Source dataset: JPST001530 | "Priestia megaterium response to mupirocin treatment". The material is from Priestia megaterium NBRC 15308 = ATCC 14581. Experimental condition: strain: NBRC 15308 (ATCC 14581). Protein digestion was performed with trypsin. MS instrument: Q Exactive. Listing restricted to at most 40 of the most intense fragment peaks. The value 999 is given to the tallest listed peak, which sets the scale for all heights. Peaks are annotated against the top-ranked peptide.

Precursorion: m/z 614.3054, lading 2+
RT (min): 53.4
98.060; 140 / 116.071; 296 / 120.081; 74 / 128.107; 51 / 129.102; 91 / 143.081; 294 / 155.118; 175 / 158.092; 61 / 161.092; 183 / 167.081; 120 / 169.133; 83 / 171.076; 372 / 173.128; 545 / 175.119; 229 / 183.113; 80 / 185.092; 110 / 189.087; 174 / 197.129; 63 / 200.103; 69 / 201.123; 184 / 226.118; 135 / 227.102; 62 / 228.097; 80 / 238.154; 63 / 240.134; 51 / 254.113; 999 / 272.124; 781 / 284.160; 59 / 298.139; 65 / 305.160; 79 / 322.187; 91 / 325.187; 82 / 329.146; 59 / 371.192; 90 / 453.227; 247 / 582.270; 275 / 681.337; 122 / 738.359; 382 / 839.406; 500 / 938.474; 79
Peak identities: [(175.119, "y_1 +R"), (322.187, "y_2 +F"), (453.227, "y_3 +M"), (582.270, "y_4 +E"), (681.337, "y_5 +V"), (738.359, "y_6 +G"), (839.406, "y_7 +T"), (938.474, "y_8 +V"), (189.087, "b_2 +ST"), (158.092, "y_1-NH3"), (305.160, "y_2-NH3"), (171.076, "b_2-H2O"), (272.124, "b_3-H2O"), (371.192, "b_4-H2O"), (161.092, "a_2"), (173.128, "internal-TV-CO"), (183.113, "internal-TV-H2O"), (201.123, "internal-TV"), (120.081, "Imm-F")]
Best match: STTVTGVEMFR [0.99]
Formula: C52H86N14O18S | Calculated monoisotopic mass: 1226.5965 Da | Share of listed intensity explained: 59% | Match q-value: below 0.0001 | Taxon: Priestia megaterium